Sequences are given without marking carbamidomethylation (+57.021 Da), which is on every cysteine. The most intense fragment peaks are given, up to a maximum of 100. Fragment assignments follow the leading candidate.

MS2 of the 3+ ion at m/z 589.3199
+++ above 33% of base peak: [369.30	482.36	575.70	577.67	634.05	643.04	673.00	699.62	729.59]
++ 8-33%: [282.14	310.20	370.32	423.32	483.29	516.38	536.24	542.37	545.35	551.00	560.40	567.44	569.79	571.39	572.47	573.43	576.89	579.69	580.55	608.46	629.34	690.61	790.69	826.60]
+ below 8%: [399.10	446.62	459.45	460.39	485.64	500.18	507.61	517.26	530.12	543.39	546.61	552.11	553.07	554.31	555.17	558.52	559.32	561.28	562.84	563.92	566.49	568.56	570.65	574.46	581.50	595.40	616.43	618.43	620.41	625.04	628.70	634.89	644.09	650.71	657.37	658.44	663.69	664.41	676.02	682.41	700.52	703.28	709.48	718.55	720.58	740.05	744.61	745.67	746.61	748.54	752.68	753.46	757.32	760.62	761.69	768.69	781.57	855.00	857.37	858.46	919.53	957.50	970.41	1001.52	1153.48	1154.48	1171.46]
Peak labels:
y3 369.30
y4 482.36
y5 595.40
y6 682.41
y11 2+ 634.05
b4 399.10
b5 500.18
b8 857.37
b9 970.41
b11 1171.46
b12 2+ 643.04
b13 2+ 699.62
y10-H2O 2+ 567.44
b13-H2O 2+ 690.61
y3 isotope 370.32
y4 isotope 483.29
b8 isotope 858.46
Possible sequences: {"AAQQTDEILNSILPPR": 0.99}
Theoretical neutral mass: 1764.9370 Da
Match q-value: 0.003

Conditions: Sample: Magallana gigas. Sample conditions: material: gill mitochondria; extract: phosphoprotein-enriched mitochondrial proteins. The protease used was trypsin. MS2 resolution: low (0.5 m/z tolerance).